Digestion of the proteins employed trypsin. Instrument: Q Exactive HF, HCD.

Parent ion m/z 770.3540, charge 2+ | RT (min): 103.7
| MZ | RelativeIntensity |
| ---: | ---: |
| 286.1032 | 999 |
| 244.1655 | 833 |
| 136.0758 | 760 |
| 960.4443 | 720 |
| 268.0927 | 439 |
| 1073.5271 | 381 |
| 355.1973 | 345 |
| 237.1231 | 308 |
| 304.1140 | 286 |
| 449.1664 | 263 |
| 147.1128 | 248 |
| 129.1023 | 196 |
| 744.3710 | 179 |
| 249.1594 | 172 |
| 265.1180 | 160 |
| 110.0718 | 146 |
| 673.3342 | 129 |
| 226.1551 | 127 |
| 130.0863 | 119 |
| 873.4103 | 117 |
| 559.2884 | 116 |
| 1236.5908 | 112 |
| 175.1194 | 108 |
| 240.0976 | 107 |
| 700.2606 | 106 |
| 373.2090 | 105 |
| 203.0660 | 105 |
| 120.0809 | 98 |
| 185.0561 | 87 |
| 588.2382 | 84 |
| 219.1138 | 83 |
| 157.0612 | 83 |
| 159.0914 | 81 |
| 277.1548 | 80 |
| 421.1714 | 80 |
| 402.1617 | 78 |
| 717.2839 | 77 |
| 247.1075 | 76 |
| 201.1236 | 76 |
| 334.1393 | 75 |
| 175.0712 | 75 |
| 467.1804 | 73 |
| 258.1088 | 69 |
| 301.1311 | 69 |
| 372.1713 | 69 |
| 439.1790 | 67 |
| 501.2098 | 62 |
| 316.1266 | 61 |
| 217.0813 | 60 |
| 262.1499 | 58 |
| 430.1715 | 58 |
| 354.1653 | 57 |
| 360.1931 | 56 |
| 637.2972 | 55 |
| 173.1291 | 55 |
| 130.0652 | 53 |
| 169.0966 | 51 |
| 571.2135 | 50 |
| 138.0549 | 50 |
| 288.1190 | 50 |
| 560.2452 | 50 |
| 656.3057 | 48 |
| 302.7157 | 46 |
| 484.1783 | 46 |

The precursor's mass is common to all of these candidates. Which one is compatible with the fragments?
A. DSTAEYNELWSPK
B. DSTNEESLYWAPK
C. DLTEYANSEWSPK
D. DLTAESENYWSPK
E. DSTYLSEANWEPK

E
Totals of matched b and y ions: 5 for A, 5 for B, 3 for C, 3 for D and 13 for E.

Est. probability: 0.99
Labelled peaks: b3-H2O+ = 286.1032 | y2+ = 244.1655 | immonium Y = 136.0758 | y8+ = 960.4443 | y9+ = 1073.5271 | y3-H2O+ = 355.1973 | internal-TY-CO = 237.1231 | b3+ = 304.1140 | b4-H2O+ = 449.1664 | y1+ = 147.1128 | y1-H2O+ = 129.1023 | y6+ = 744.3710 | internal-YL-CO = 249.1594 | internal-TY = 265.1180 | y5+ = 673.3342 | y2-H2O+ = 226.1551 | y1-NH3+ = 130.0863 | y7+ = 873.4103 | y4+ = 559.2884 | y10+ = 1236.5908 | y3+ = 373.2090 | b2+ = 203.0660 | b2-H2O+ = 185.0561 | immonium W = 159.0914 | internal-YL = 277.1548 | internal-SEAN = 402.1617 | internal-TY-H2O = 247.1075 | internal-LS = 201.1236 | a2+ = 175.0712 | b4+ = 467.1804 | internal-NW = 301.1311 | internal-EANW = 501.2098 | internal-WE = 316.1266 | internal-SE = 217.0813 | internal-NWE = 430.1715 | internal-LS-CO = 173.1291 | internal-SEA = 288.1190 | y5-NH3+ = 656.3057